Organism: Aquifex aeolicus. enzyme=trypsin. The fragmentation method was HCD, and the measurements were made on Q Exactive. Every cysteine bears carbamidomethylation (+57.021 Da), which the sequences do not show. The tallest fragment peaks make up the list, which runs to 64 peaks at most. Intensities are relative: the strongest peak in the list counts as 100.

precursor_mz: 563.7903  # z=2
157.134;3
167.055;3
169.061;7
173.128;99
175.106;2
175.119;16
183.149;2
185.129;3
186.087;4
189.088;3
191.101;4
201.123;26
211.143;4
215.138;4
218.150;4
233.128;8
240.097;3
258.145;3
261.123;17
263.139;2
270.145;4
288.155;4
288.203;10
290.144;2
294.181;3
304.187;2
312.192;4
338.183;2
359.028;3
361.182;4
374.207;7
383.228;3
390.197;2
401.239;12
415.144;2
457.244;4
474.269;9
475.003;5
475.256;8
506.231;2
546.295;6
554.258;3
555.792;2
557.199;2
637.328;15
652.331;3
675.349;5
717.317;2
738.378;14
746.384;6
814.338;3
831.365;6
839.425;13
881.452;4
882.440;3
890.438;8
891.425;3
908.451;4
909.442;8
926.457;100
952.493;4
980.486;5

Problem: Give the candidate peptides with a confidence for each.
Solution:
#1 TVSTTYLADR (high, 99%)

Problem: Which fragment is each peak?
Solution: y8 at 926.457 | a2 at 173.128 | b2 at 201.123 | y1 at 175.119 | y5 at 637.328 | y6 at 738.378 | y7 at 839.425 | y4 at 474.269 | y4-NH3 at 457.244 | b3-H2O at 270.145 | y8-H2O at 908.451 | y3 at 361.182 | b3 at 288.155 | internal LA at 185.129 | internal LA-CO at 157.134 | internal ST at 189.088 | y2 at 290.144

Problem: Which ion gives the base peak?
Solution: m/z 926.457 corresponds to y8, i.e. the last 8 residues (STTYLADR), charge 1+.

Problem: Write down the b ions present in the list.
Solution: b2 and b3.

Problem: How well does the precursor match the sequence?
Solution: Taking 563.7906 as the calculated m/z, the error equals -0.5 ppm.